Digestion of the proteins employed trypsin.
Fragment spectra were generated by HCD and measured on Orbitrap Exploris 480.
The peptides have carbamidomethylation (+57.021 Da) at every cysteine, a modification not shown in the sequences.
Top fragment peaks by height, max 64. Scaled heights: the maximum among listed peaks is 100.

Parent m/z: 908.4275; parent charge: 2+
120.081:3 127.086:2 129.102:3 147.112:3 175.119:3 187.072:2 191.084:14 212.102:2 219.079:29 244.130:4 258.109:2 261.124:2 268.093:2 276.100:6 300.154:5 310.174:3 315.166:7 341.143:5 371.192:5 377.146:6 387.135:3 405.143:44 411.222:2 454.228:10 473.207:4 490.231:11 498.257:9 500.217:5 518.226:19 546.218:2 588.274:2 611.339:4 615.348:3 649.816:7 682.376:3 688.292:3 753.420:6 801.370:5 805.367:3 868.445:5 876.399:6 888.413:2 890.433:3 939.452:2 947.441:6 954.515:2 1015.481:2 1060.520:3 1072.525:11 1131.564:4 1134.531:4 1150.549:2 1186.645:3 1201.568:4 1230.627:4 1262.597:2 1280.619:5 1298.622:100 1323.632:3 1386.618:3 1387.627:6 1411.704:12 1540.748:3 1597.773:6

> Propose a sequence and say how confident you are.
1. M[+15.9949]AGELPEGFDAAISTYK: confident, 99%

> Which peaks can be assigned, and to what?
120.08 (immonium F) | 129.10 (y1-H2O) | 147.11 (y1) | 187.07 (int GE) | 191.08 (a2) | 212.10 (b3-CH4SO) | 219.08 (b2) | 258.11 (int AGE) | 276.10 (b3) | 300.15 (int GEL) | 310.17 (y2) | 341.14 (b4-CH4SO) | 371.19 (int AGEL) | 377.15 (a4) | 387.14 (b4-H2O) | 405.14 (b4) | 411.22 (y3) | 454.23 (b5-CH4SO) | 490.23 (a5) | 498.26 (y4) | 500.22 (b5-H2O) | 518.23 (b5) | 546.22 (int PEGFD) | 611.34 (y5) | 649.82 (y12^2+) | 682.38 (y6) | 753.42 (y7) | 868.45 (y8) | 1072.53 (y10) | 1201.57 (y11) | 1280.62 (y12-H2O) | 1298.62 (y12) | 1387.63 (b14-H2O) | 1411.70 (y13) | 1540.75 (y14) | 1597.77 (y15)

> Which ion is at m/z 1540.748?
That's y14 at m/z 1540.748, in other words the last 14 residues (ELPEGFDAAISTYK), charge 1+.

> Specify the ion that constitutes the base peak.
m/z 1298.622 is labelled y12, which refers to the last 12 residues (PEGFDAAISTYK), charge 1+.